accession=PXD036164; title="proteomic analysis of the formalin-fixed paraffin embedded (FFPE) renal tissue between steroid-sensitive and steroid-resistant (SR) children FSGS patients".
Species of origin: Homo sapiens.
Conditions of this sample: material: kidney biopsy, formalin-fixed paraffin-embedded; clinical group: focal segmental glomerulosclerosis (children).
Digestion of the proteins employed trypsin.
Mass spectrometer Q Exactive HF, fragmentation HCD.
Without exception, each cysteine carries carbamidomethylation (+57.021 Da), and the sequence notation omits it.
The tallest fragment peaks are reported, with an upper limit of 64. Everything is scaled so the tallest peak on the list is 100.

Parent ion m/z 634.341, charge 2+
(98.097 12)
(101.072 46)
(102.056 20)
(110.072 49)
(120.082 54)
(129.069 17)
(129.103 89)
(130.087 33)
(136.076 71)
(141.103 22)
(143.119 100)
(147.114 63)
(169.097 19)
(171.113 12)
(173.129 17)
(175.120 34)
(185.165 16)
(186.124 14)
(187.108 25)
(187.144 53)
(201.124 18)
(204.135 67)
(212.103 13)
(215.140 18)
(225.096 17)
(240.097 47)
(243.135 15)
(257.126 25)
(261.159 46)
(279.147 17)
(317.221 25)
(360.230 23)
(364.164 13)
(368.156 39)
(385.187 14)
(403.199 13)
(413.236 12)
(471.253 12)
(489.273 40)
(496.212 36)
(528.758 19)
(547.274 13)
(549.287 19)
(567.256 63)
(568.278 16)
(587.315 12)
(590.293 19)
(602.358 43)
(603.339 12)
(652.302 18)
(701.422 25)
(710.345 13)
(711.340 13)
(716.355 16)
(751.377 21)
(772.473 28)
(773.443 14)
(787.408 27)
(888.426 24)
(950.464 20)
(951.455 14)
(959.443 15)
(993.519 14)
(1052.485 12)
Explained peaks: 101.072 immonium Q | 102.056 immonium E | 110.072 immonium H | 129.103 y1-18 | 130.087 y1-17 | 147.114 y1 | 368.156 b3 | 471.253 y4-18 | 489.273 y4 | 496.212 b4 | 567.256 b5 | 602.358 y5 | 701.422 y6 | 772.473 y7 | 993.519 b9
Putative IDs:
1. TEHQAVLAE(+14.02)QK 85%
Modified residues: methylation on E9; Elemental formula: C54H90N16O19; Intensity explained: 34%; Precursor neutral mass: 1266.667 Da; Order not shown by the fragments: T1-H3, A8-E9